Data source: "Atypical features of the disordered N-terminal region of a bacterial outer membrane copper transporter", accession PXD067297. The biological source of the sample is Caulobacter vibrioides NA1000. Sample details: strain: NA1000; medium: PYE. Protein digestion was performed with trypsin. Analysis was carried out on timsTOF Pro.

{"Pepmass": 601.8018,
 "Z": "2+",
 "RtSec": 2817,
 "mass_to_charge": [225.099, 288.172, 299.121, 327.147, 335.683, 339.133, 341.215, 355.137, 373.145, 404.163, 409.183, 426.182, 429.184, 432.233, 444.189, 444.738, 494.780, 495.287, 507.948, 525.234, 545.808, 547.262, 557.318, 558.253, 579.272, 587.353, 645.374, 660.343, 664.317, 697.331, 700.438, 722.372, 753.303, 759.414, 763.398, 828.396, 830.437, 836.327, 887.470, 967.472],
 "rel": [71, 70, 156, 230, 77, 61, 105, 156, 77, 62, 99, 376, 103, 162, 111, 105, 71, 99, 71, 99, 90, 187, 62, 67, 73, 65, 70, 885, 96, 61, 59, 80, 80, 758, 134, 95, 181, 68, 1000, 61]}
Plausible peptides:
- EWGAVLDWAR: 99%
Molecular formula: C56H79N15O15 | Mass error: +0.9 ppm | Intensity explained: 61% | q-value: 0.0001 | Organism: Caulobacter vibrioides | Measured neutral mass: 1201.589 Da | Stretches of unproven order: E1-W2, W8-R10
Peak labels:
m/z 341.215: internal-GAVL
m/z 355.137: b3-H2O
m/z 373.145: b3
m/z 426.182: b4-H2O
m/z 432.233: y3
m/z 444.189: b4
m/z 547.262: y4
m/z 660.343: y5
m/z 759.414: y6
m/z 830.437: y7
m/z 887.470: y8